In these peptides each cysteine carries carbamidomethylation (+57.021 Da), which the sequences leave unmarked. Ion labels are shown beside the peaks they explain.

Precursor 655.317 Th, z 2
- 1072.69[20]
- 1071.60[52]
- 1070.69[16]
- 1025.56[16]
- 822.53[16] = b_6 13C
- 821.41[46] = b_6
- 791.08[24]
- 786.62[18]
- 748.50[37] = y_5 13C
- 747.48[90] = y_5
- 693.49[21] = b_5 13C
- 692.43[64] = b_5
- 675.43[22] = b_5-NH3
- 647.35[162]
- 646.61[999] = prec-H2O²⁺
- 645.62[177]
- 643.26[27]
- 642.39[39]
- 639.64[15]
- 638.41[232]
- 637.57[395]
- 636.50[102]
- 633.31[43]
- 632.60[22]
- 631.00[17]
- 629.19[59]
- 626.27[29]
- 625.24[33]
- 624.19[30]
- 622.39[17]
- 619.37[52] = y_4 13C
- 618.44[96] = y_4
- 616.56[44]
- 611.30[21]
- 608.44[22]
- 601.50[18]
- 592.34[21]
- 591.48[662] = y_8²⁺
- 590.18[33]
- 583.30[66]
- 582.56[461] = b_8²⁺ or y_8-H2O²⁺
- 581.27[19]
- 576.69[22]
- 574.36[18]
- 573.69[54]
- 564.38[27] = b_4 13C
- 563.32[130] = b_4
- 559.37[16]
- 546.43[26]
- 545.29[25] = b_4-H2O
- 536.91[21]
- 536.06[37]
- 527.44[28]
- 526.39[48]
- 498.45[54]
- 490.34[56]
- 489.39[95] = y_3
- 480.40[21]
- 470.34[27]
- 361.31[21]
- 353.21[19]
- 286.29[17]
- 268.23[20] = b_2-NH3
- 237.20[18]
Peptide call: QRYDEERWK (0.99)
Modified residues: none
Matched intensity: 56%
Cleavages seen: 4 of 8
Protein's organism: Trypanosoma brucei
Neutral mass: 1308.619 Da

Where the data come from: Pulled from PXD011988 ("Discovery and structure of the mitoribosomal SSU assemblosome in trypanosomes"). This one is from Trypanosoma brucei brucei TREU927. Experimental condition: strain: TREU927; material: affinity-purified mitoribosomal small subunit assembly intermediate. Digestion: trypsin. The data come from LTQ Orbitrap Elite. Fragment m/z values are accurate only to about 0.5.